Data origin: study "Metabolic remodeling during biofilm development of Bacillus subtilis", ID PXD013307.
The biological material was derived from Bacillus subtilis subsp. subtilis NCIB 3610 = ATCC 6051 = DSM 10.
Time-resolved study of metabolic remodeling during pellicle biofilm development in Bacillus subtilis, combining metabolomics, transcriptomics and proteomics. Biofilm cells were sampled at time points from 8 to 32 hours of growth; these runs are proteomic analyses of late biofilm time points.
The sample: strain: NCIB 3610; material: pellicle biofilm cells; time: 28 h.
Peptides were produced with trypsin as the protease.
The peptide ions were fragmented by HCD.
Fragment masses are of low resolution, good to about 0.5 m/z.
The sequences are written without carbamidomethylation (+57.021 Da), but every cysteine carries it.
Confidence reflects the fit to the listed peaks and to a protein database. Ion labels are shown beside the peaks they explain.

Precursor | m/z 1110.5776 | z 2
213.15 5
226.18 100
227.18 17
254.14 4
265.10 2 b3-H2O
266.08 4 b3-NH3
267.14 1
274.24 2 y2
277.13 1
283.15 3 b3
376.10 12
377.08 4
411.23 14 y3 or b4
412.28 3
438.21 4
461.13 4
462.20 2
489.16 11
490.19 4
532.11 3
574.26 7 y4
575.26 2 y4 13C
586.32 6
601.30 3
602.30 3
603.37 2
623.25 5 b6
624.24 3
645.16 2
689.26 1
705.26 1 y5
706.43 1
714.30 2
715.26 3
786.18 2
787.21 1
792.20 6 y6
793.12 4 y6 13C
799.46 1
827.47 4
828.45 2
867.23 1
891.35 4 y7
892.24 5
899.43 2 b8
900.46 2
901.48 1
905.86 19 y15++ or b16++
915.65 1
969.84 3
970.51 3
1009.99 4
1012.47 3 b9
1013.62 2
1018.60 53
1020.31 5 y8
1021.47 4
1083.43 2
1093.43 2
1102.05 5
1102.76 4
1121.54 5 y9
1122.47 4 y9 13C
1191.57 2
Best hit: GKPKPDYLISTEVSMYHVR (very high)
Chemical formula: C100H158N26O29S
Precursor mass error: -0.1 ppm
Share of listed intensity explained: 23%
Bonds covered: 11 of 18
Organism: Bacillus subtilis